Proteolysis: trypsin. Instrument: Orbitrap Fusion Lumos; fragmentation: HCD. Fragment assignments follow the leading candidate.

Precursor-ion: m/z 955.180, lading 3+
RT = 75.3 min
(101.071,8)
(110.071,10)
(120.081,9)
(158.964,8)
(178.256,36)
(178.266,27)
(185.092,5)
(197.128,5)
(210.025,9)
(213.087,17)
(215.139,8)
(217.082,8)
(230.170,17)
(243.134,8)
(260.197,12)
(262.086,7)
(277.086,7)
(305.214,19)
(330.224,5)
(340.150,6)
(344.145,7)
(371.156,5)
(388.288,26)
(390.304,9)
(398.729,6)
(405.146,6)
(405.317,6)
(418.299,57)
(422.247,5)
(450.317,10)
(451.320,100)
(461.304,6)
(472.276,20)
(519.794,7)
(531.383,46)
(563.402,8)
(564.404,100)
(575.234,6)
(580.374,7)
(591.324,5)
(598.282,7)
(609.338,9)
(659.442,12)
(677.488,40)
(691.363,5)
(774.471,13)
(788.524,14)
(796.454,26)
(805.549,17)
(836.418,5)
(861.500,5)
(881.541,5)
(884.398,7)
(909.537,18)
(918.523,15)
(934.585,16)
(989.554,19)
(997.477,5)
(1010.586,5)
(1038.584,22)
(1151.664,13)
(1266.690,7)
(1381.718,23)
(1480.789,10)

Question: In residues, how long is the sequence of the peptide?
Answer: Its length is 19 residues.

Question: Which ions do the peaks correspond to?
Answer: 451.320 -> y1; 564.404 -> y2; 677.488 -> y3; 805.549 -> y4; 934.585 -> y5; 217.082 -> b2; 796.454 -> b4; 398.729 -> b4(2+); 909.537 -> b5; 1038.584 -> b6; 519.794 -> b6(2+); 1151.664 -> b7; 1266.690 -> b8; 1381.718 -> b9; 691.363 -> b9(2+); 1480.789 -> b10; 788.524 -> y4-NH3; 881.541 -> a5; 1010.586 -> a6; 215.139 -> LE-CO internal; 243.134 -> LE internal; 262.086 -> NM(+15.99) internal; 277.086 -> M(+15.99)E internal; 344.145 -> LDD internal; 405.146 -> M(+15.99)EQ internal; 101.071 -> immonium Q; 120.081 -> immonium F; 305.214 -> tag ion

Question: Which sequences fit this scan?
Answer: SEFK(+304.21)LELDDVTSNM(+15.99)EQIIK(+304.21) [very strong]

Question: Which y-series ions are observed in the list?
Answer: y1, y2, y3, y4 and y5.

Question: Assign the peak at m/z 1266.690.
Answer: m/z 1266.690, ion b8, the first 8 residues (SEFKLELD), charge 1+.